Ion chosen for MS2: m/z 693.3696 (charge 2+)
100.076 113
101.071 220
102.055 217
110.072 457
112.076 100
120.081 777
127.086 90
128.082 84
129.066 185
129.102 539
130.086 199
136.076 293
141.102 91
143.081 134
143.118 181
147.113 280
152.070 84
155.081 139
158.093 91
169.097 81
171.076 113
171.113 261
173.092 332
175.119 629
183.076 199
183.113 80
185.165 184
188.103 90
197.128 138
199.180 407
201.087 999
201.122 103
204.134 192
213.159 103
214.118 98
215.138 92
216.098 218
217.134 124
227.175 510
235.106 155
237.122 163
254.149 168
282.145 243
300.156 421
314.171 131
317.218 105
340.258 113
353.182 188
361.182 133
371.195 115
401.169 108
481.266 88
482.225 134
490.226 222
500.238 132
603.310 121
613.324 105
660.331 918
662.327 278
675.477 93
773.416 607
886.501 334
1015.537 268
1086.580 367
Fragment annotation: 102.055 -> a1; 143.118 -> internal AV-CO; 158.093 -> y1-NH3; 171.113 -> internal AV; 173.092 -> a2; 175.119 -> y1; 183.076 -> b2-H2O; 199.180 -> internal IL-CO; 201.087 -> b2; 227.175 -> internal IL; 282.145 -> b3-H2O; 300.156 -> b3; 314.171 -> internal AEI; 353.182 -> b4-H2O; 361.182 -> y3; 371.195 -> b4; 482.225 -> b5-H2O; 490.226 -> y4; 500.238 -> b5; 603.310 -> y5; 613.324 -> b6; 660.331 -> y6; 773.416 -> y7; 886.501 -> y8; 1015.537 -> y9; 1086.580 -> y10
Best candidate: EAVAEILGIEADR (prob. 99%)
PTMs: none | Formula: C59H100N16O22 | Calculated mass: 1384.7198 Da | Precursor error: +3.5 ppm | Explained intensity: 55% | Bond coverage: 10 of 12 | Species: Taeniopygia guttata

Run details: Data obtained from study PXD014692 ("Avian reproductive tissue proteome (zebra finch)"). Species sampled: Taeniopygia guttata. Experimental condition: run type: fraction series; extract: RIPA buffer protein extract, SDS-PAGE in-gel tryptic digest. Proteins were subjected to digestion with trypsin. Instrument: Q Exactive; fragmentation: HCD.